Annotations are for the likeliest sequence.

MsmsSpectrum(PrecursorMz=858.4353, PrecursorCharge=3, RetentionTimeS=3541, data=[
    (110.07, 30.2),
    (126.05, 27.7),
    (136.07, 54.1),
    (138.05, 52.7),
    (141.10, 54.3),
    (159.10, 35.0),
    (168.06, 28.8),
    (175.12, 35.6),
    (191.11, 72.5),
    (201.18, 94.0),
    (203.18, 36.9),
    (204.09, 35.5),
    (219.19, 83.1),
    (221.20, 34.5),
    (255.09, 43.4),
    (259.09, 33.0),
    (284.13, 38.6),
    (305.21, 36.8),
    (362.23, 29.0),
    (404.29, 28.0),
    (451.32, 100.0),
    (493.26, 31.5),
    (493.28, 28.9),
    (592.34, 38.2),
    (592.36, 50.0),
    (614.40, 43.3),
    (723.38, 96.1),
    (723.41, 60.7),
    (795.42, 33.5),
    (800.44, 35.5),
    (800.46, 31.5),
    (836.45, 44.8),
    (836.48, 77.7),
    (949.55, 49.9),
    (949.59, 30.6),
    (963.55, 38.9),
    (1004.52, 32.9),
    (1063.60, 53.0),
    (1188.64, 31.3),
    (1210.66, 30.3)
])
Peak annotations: 451.32 y1 +K(itraq8), 800.44 y4 +GEY, 362.23 b1 +(itraq8)-G, 493.28 b2 +M, 592.34 b3 +V, 723.38 b4 +M, 836.48 b5 +L, 949.55 b6 +I, 1063.60 b7 +N, 1210.66 b8 +F, 136.07 Y immonium, 305.21 intact tag
Candidate peptides:
* (itraq8)-GMVMLINFAFSEEGEYK(itraq8) | almost certain
Mods: an iTRAQ 8-plex tag on the N-terminus and an iTRAQ 8-plex tag on K17
Error: -12.7 ppm
Bonds covered: 10 of 16
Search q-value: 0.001
Observed mass: 2572.284 Da
Order taken from the database: A9-E13, G14-Y16

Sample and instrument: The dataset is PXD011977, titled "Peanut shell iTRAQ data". The biological source of the sample is Arachis hypogaea. Conditions of this sample: run type: fraction series; material: shell; extract: high-pH reversed-phase peptide fraction; itraq channels: mixed treatment conditions. Protease used: trypsin. Acquisition was done on TripleTOF 5600.